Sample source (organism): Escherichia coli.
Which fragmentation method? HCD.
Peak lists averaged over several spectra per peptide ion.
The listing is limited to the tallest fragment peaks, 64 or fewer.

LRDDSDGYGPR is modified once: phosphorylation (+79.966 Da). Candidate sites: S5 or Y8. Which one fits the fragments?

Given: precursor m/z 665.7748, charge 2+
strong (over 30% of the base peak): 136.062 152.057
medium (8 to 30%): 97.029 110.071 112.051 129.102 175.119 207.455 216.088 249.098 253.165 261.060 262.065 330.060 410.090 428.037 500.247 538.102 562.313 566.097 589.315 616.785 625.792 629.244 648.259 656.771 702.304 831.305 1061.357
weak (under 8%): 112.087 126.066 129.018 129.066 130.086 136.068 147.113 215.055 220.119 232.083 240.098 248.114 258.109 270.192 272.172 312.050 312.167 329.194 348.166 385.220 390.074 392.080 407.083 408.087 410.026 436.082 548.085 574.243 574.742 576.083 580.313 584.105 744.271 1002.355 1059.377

The site that agrees with y(5) at 629.244, b(6) at 702.304 and y(6) at 744.271 is Y8 and not S5. LRDDSDGY[Phospho]GPR, with Y8 as the site.

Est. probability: 0.99
Assigned peaks: imm R-NH3 (112.087), y(1) (175.119), b(2)-NH3 (253.165), b(2) (270.192), y(2) (272.172), y(3)-NH3 (312.167), y(3) (329.194), b(3) (385.220), b(4) (500.247), prec-H3PO4++ (616.785), y(5) (629.244), prec-H2O++ (656.771), b(6) (702.304), y(6) (744.271), y(7) (831.305), b(8) (1002.355), b(9) (1059.377), y(9) (1061.357)